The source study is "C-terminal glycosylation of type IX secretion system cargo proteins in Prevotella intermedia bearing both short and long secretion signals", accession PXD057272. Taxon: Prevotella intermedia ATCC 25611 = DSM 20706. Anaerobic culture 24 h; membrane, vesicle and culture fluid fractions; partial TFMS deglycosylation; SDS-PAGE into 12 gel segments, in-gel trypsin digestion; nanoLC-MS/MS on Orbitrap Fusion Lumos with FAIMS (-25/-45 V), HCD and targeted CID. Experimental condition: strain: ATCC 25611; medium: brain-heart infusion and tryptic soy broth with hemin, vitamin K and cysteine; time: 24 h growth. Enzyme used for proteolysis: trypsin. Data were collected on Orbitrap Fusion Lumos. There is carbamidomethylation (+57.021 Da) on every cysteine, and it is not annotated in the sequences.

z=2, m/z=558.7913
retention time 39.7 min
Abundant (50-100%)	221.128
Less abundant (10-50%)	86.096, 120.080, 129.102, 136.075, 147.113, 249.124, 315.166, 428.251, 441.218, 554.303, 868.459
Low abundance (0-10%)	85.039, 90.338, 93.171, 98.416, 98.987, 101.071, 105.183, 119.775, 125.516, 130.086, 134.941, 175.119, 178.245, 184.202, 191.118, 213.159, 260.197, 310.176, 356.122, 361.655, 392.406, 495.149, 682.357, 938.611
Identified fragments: 147.113 -> y1+ +K; 310.176 -> y2+ +Y; 441.218 -> y3+ +M; 554.303 -> y4+ +L; 682.357 -> y5+ +Q; 868.459 -> y7+ +SV; 249.124 -> b2+ +TF; 129.102 -> y1-H2O+; 130.086 -> y1-NH3+; 221.128 -> a2+; 315.166 -> internal SVQ; 428.251 -> internal SVQL; 86.096 -> imm. L/I; 101.071 -> imm. Q; 120.080 -> imm. F; 136.075 -> imm. Y
Call: TFSVQLMYK
Probability correct: 0.99
Other possibilities: n/a
Mods: none; Formula: C52H81N11O14S; Calculated monoisotopic mass: 1115.5685 Da; Precursor error: -0.4 ppm; Intensity explained: 75%; Bonds covered: 6 of 8; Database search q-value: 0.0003